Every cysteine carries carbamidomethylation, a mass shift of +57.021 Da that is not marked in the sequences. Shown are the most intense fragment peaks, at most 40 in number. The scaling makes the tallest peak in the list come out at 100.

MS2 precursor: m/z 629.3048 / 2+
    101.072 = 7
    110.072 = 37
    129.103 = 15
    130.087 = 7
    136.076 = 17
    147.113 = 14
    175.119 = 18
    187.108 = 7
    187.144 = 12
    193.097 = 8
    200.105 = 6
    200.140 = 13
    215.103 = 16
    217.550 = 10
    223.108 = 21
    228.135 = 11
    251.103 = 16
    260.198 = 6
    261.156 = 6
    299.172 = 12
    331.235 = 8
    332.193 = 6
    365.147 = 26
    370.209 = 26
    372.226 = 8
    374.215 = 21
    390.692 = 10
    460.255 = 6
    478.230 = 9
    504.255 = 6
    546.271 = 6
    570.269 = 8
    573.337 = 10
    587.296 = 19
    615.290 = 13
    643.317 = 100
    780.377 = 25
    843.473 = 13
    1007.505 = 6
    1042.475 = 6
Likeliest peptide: SYNLHPGDAQR - 99%
Modifications: none; Error: +4.2 ppm; Share of listed intensity explained: 64%; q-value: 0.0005; Observed mass: 1256.595 Da; Peptide ends: one end was not made by the enzyme; Order not fixed by the main ion series: S1-Y2, P6-D8, A9-Q10
Fragment ions: 175.119 (y1) | 374.215 (y3) | 643.317 (y6) | 780.377 (y7) | 390.692 (y7++) | 1007.505 (y9) | 504.255 (y9++) | 251.103 (b2) | 365.147 (b3) | 478.230 (b4) | 615.290 (b5) | 223.108 (a2) | 587.296 (a5) | 200.105 (internal-AQ) | 200.140 (internal-NL-CO) | 228.135 (internal-NL) | 101.072 (immonium Q) | 110.072 (immonium H) | 136.076 (immonium Y)

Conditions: The protease used was trypsin. Fragmentation by HCD.